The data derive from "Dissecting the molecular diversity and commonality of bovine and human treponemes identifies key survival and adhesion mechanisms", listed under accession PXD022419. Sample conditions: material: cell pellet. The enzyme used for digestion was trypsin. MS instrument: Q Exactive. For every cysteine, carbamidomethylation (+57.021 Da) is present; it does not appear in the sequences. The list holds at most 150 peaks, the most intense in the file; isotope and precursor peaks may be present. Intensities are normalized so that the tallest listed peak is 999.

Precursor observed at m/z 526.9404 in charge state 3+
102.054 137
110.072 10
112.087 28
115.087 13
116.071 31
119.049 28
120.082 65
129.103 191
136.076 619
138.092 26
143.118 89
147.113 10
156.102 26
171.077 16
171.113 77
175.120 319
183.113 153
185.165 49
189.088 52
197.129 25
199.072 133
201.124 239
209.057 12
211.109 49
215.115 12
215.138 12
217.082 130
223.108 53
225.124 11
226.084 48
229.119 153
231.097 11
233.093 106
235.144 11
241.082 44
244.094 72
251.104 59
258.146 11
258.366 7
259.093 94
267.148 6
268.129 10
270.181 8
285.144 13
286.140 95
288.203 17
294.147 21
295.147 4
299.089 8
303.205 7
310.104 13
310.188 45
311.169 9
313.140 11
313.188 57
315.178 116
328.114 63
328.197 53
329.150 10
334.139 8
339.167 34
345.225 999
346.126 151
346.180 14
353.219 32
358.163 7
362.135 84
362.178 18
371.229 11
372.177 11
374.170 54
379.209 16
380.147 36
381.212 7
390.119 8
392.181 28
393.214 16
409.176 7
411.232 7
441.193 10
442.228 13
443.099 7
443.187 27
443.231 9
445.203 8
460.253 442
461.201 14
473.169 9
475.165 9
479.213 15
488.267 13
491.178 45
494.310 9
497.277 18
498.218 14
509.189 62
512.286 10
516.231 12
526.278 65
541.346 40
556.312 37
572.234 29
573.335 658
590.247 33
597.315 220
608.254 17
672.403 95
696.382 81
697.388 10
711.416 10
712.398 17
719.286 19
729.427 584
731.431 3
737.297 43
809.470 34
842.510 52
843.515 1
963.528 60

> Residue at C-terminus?
Arginine, symbol R.

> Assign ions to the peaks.
175.120  y_1
288.203  y_2
345.225  y_3
460.253  y_4
573.335  y_5
672.403  y_6
729.427  y_7
842.510  y_8
229.119  b_2
392.181  b_3
479.213  b_4
608.254  b_5
737.297  b_6
328.197  y_3-NH3
556.312  y_5-NH3
711.416  y_7-H2O
712.398  y_7-NH3
211.109  b_2-H2O
374.170  b_3-H2O
461.201  b_4-H2O
590.247  b_5-H2O
719.286  b_6-H2O
102.054  a_1
201.124  a_2
143.118  internal IG-CO
171.113  internal IG
189.088  internal SE-CO
199.072  internal SE-H2O
217.082  internal SE
223.108  internal YS-CO
231.097  internal EE-CO
233.093  internal YS-H2O
241.082  internal EE-H2O
251.104  internal YS
259.093  internal EE
270.181  internal IGV
286.140  internal LDG
328.114  internal SEE-H2O
346.126  internal SEE
362.135  internal YSE-H2O
372.177  internal EEI
380.147  internal YSE
509.189  internal YSEE
112.087  Imm-R-NH3
136.076  Imm-Y
843.515  y_8 isotope

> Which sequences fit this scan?
  EVYSEEIGVLDGIR (0.99)

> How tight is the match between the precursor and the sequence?
Calculated m/z: 526.9385; error: +3.6 ppm.

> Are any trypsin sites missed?
Zero missed sites.

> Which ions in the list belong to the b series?
b2, b3, b4, b5 and b6.

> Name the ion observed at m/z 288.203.
The signal at m/z 288.203 is annotated y_2: the last 2 residues (IR), charge 1+.